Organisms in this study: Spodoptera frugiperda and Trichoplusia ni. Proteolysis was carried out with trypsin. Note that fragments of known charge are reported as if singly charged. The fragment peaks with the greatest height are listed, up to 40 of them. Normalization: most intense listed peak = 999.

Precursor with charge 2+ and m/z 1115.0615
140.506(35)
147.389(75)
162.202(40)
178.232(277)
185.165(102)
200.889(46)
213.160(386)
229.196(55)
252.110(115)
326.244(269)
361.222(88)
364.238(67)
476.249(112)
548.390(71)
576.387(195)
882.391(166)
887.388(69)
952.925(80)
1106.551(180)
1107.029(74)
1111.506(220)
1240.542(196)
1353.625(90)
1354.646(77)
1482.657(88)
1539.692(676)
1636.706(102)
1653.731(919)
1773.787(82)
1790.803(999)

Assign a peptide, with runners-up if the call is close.
VIILHNGEIETQGSFDDVSR
Confidence: 0.99

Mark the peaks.
361.222 (y3); 476.249 (y4); 882.391 (y8); 1111.506 (y10); 1240.542 (y11); 1353.625 (y12); 1482.657 (y13); 1539.692 (y14); 1653.731 (y15); 1790.803 (y16); 213.160 (b2); 326.244 (b3); 576.387 (b5); 1636.706 (y15-NH3); 1773.787 (y16-NH3); 887.388 (y16-NH3++); 185.165 (a2); 548.390 (a5); 1106.551 (precursor-NH3++); 252.110 (internal HN)

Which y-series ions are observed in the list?
y3, y4, y8, y10, y11, y12, y13, y14, y15 and y16.

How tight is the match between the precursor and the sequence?
The deviation from the calculated m/z of 1115.0609 is +0.5 ppm.